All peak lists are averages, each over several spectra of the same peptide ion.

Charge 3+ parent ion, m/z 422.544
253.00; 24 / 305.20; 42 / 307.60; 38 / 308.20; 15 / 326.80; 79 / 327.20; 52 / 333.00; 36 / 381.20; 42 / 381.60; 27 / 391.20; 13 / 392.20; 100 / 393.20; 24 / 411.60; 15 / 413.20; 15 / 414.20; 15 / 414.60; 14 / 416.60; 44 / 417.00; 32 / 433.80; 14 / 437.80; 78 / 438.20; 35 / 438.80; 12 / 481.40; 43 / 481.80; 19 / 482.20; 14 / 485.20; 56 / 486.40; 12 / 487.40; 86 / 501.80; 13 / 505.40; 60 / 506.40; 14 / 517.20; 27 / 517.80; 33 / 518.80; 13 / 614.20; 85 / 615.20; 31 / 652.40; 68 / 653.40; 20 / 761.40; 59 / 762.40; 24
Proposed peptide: HAEFEFISGTK, 99%
Elemental formula: C58H84N14O18 | Calculated monoisotopic mass: 1264.6088 Da | Explained intensity: 65% | Backbone bonds with an ion: 5 of 10 | Residues whose order the peaks leave open: H1-F4, G9-K11
Identified fragments:
253.00; 24 unknown / 305.20; 42 y3 / 307.60; 38 b5++ / 308.20; 15 unknown / 326.80; 79 y6++ / 327.20; 52 unknown / 333.00; 36 unknown / 381.20; 42 b6++ / 381.60; 27 unknown / 391.20; 13 y7++ / 392.20; 100 y4 / 393.20; 24 y4 iso1 / 411.60; 15 unknown / 413.20; 15 unknown / 414.20; 15 unknown / 414.60; 14 unknown / 416.60; 44 p-H2O+++ / 417.00; 32 unknown / 433.80; 14 unknown / 437.80; 78 b7++ / 438.20; 35 unknown / 438.80; 12 unknown / 481.40; 43 b8++ / 481.80; 19 unknown / 482.20; 14 unknown / 485.20; 56 b4 / 486.40; 12 b4 iso1 / 487.40; 86 unknown / 501.80; 13 unknown / 505.40; 60 y5 / 506.40; 14 y5 iso1 / 517.20; 27 unknown / 517.80; 33 unknown / 518.80; 13 unknown / 614.20; 85 b5 / 615.20; 31 b5 iso1 / 652.40; 68 y6 / 653.40; 20 y6 iso1 / 761.40; 59 b6 / 762.40; 24 b6 iso1

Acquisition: The sample was sourced from Danio rerio. Method used for fragmentation: CID. MS2 resolution: low (0.5 m/z tolerance).